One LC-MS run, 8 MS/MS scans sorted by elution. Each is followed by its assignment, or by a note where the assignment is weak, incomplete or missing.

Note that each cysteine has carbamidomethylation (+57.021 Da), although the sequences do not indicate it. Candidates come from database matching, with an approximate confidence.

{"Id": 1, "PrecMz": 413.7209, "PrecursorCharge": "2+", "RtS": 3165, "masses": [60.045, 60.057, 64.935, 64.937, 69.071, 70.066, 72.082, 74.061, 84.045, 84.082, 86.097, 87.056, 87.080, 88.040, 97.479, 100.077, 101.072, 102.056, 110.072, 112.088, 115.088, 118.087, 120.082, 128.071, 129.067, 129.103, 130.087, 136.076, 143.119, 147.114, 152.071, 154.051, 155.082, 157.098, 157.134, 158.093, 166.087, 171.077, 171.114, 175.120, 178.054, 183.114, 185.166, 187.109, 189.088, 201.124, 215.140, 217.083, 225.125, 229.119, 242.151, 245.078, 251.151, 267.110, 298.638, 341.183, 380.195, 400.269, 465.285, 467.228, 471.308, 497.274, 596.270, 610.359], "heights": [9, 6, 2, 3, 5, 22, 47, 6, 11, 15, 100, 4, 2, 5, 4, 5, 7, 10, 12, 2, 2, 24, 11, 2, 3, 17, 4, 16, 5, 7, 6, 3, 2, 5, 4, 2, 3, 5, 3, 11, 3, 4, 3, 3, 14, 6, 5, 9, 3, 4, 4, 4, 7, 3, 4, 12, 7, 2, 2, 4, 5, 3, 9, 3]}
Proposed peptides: {"SEIHEIV": 0.50}
What each peak is: a1 = 60.045, immonium V = 72.082, immonium E-18 = 84.045, immonium L/I = 86.097, y1-18 = 100.077, immonium E = 102.056, immonium H = 110.072, y1 = 118.087, a2 = 189.088, b2 = 217.083, int IH = 251.151, int HE = 267.110, b5^2 = 298.638, int EIH = 380.195, b4 = 467.228, y4 = 497.274, b5 = 596.270, y5 = 610.359

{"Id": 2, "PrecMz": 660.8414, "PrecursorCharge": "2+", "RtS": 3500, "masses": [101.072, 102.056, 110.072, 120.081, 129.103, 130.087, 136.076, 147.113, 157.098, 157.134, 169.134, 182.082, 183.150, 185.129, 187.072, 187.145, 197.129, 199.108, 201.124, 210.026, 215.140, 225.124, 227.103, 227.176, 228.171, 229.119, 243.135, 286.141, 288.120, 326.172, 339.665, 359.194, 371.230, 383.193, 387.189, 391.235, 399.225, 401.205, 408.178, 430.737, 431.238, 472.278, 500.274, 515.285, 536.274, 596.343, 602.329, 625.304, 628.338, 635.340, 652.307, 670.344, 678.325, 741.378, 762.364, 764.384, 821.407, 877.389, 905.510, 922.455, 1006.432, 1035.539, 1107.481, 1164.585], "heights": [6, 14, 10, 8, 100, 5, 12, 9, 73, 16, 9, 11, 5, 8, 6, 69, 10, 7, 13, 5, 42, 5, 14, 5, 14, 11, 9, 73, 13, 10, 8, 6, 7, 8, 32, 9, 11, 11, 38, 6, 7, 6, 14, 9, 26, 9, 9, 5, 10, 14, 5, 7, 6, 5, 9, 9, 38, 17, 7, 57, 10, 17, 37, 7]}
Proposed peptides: {"GIEVTGEVKPEY": 0.99}
Modified residues: none
Backbone bonds with an ion: 7 of 11
What each peak is: immonium E = 102.056, immonium Y = 136.076, y1 = 182.082, int GEV = 286.141, int TGE = 288.120, a4 = 371.230, int EVTG = 387.189, b4 = 399.225, y3 = 408.178, a5 = 472.278, b5 = 500.274, y4 = 536.274, y5 = 635.340, y6 = 764.384, y7 = 821.407, y8 = 922.455

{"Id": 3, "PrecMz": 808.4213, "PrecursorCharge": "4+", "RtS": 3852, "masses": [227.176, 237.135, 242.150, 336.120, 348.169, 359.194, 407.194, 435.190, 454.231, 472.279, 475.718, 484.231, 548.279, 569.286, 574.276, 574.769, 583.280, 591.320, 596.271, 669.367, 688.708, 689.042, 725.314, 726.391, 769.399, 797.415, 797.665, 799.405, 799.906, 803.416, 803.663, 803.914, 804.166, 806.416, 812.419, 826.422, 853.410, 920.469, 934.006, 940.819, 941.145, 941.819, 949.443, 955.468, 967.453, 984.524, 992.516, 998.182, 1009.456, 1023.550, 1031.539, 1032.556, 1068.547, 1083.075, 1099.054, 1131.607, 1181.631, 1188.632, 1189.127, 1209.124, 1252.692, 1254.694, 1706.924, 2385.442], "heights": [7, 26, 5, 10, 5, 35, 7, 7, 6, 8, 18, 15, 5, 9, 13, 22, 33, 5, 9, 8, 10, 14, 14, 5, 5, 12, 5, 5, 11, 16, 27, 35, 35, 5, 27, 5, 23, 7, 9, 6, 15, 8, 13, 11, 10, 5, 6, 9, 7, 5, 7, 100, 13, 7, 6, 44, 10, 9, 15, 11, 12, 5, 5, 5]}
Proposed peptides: {"HVETEEKNPTPTAQTLREELLPDELPDK isolated at M+1": 0.90}
Modified residues: none
Backbone bonds with an ion: 12 of 27
What each peak is: int LL = 227.176, b2 = 237.135, b3-18 = 348.169, y3 = 359.194, y4 = 472.279, b8-17^2 = 475.718, b8^2 = 484.231, b10-18^2 = 574.276, b10-17^2 = 574.769, b10^2 = 583.280, b5 = 596.271, y18^3 = 689.042, b6 = 725.314, parent-18^4 = 803.663, parent-17^4 = 803.914, parent-17^4+i = 804.166, b21^3 = 806.416, b7 = 853.410, y16^2 = 934.006, b8-18 = 949.443, b8 = 967.453, y17^2 = 984.524, y27^3 = 1031.539, y21^2 = 1189.127, b21^2 = 1209.124

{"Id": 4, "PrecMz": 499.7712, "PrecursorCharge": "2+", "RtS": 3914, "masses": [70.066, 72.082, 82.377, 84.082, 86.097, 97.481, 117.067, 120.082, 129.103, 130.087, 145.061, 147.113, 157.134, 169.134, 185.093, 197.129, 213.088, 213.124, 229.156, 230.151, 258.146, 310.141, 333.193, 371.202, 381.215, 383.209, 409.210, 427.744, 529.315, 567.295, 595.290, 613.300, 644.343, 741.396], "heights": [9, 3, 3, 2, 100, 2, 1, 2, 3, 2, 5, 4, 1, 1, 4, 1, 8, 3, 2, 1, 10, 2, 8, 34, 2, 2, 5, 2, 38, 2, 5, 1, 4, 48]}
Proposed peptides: {"SGLPDPVWK": 0.99}
Modified residues: none
Backbone bonds with an ion: 6 of 8
What each peak is: immonium P = 70.066, immonium V = 72.082, immonium K-17 = 84.082, immonium L/I = 86.097, a2 = 117.067, y1-18 = 129.103, y1-17 = 130.087, b2 = 145.061, y1 = 147.113, int PV-28 = 169.134, int PD-28 = 185.093, int PV = 197.129, int PD = 213.088, a3 = 230.151, b3 = 258.146, int PDP = 310.141, y2 = 333.193, y6^2 = 371.202, int PVW = 383.209, int PDPV = 409.210, y7^2 = 427.744, y4 = 529.315, int PDPVW = 595.290, y5 = 644.343, y6 = 741.396

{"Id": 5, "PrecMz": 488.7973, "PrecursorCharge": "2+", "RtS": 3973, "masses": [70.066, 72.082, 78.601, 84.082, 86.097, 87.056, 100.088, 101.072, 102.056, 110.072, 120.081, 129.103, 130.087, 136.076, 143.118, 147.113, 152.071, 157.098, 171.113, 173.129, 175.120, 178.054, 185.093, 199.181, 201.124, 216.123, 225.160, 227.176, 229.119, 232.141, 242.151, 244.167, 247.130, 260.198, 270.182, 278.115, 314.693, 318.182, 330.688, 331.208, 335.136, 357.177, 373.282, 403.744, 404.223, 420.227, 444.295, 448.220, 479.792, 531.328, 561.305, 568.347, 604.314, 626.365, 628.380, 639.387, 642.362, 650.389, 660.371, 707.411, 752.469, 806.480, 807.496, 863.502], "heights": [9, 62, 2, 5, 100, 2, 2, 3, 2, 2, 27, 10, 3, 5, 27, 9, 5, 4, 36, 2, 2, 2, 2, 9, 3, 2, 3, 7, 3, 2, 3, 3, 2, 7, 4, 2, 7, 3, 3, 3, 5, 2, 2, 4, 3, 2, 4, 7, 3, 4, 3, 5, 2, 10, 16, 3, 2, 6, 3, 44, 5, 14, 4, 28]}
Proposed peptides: {"LGVGYNILK": 0.99}
Modified residues: none
Backbone bonds with an ion: 8 of 8
What each peak is: immonium V = 72.082, immonium K-17 = 84.082, immonium L/I = 86.097, immonium N = 87.056, y1-18 = 129.103, y1-17 = 130.087, immonium Y = 136.076, a2 = 143.118, y1 = 147.113, int GV = 157.098, b2 = 171.113, int IL-28 = 199.181, int IL = 227.176, y4^2 = 244.167, y2 = 260.198, b3 = 270.182, int YN = 278.115, int GYN = 335.136, y3 = 373.282, y7^2 = 403.744, int GYNI = 448.220, parent-18^2 = 479.792, b6 = 604.314, y5 = 650.389, y6 = 707.411, y7 = 806.480, y8 = 863.502

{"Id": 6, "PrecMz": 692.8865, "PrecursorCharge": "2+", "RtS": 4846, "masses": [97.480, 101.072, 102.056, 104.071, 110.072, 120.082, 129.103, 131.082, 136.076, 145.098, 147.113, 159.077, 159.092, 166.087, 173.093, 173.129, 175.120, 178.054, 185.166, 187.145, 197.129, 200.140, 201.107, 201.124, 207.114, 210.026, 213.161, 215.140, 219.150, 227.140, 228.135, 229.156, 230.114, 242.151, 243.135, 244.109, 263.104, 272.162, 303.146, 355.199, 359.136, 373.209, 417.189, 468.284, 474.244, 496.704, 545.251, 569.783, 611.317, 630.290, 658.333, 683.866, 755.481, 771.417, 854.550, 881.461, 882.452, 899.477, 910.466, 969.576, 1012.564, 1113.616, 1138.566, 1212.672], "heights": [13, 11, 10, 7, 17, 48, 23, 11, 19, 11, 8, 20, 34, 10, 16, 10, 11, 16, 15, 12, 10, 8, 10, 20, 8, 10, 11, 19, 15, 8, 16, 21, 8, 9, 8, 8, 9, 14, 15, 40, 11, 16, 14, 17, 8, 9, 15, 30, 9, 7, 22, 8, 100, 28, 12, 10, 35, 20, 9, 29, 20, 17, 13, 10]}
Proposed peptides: {"TAGWN(deam)VPVGTLLR": 0.99}
Modified residues: deamidation on N5
Backbone bonds with an ion: 6 of 12
What each peak is: a2 = 145.098, immonium W = 159.092, b2 = 173.093, y1 = 175.120, b3 = 230.114, int GTL = 272.162, int PVGT = 355.199, int GWN(deam) = 359.136, int PVGTL = 468.284, b6 = 630.290, y7 = 755.481, y8 = 854.550, y9 = 969.576, y11 = 1212.672

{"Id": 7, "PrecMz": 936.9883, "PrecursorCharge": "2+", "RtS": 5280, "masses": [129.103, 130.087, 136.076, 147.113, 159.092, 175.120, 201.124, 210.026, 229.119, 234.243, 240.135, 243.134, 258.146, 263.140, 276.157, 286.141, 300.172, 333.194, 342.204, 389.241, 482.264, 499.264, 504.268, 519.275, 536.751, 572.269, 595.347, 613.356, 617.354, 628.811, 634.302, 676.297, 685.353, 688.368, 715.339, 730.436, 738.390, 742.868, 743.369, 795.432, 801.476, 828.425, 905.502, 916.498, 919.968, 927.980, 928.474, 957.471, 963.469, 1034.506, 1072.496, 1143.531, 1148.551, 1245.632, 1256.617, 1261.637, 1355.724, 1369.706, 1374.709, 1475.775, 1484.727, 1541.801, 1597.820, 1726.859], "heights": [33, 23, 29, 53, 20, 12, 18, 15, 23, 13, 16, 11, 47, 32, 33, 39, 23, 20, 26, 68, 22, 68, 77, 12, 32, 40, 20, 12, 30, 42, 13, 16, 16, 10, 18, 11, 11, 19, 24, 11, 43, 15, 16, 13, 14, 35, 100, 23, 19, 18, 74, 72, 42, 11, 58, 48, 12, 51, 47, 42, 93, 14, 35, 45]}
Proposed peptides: {"NRLN(deam)SELEDALIDLEK": 0.80, "N(deam)RLNSELEDALIDLEK": 0.15}
What each peak is, assuming the first: y1-18 = 129.103, y1-17 = 130.087, y1 = 147.113, int LN(deam)-28 = 201.124, int LN(deam) = 229.119, int EL = 243.134, y2-18 = 258.146, y2 = 276.157, int LID = 342.204, y3 = 389.241, b4 = 499.264, y4 = 504.268, b9^2 = 536.751, b10^2 = 572.269, y5 = 617.354, b11^2 = 628.811, b12^2 = 685.353, b6 = 715.339, y6 = 730.436, b13^2 = 742.868, b13^2+i = 743.369, y7 = 801.476, b7 = 828.425, y8 = 916.498, parent-18^2 = 927.980, parent-17^2 = 928.474, b8 = 957.471, b9 = 1072.496, b10 = 1143.531, b11 = 1256.617, b12 = 1369.706, y12 = 1374.709, b13 = 1484.727, b14 = 1597.820, b15 = 1726.859

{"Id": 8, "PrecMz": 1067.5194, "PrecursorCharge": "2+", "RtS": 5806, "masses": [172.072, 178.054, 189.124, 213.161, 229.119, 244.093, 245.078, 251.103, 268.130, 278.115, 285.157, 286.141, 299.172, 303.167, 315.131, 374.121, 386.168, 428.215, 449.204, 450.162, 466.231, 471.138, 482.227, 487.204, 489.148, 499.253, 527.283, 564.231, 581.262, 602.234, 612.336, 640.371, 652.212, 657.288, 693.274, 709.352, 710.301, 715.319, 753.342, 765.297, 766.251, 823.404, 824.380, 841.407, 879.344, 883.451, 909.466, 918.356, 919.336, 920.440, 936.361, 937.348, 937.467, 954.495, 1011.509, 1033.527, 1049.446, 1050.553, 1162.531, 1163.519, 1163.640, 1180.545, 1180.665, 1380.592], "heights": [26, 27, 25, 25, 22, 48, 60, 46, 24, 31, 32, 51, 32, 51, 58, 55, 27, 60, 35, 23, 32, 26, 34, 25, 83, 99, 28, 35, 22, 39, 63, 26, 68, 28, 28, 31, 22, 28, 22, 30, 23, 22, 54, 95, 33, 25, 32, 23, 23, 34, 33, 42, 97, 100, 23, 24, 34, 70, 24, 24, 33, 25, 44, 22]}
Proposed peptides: {"AINEALNDLLIDEEDYNGL": 0.99}
Modified residues: none
Backbone bonds with an ion: 12 of 18
What each peak is: int NG = 172.072, y2 = 189.124, int DL = 229.119, int NE = 244.093, int DE = 245.078, int YN = 278.115, y3-18 = 285.157, y3-17 = 286.141, b3 = 299.172, y3 = 303.167, int NEA = 315.131, int DEE = 374.121, b4 = 428.215, y4-17 = 449.204, int DYNG = 450.162, y4 = 466.231, b5-17 = 482.227, int IDEE = 487.204, int DEED = 489.148, b5 = 499.253, y5-17 = 564.231, y5 = 581.262, b6 = 612.336, y6-17 = 693.274, b7-17 = 709.352, y6 = 710.301, b8-18 = 823.404, b8-17 = 824.380, b8 = 841.407, y8-18 = 936.361, y8-17 = 937.348, b9-17 = 937.467, b9 = 954.495, y9-18 = 1049.446, b10-17 = 1050.553, y10-18 = 1162.531, y10-17 = 1163.519, b11-17 = 1163.640, y10 = 1180.545, b11 = 1180.665

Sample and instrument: Cleavage enzyme: trypsin. Acquisition details: instrument Q Exactive, fragmentation HCD.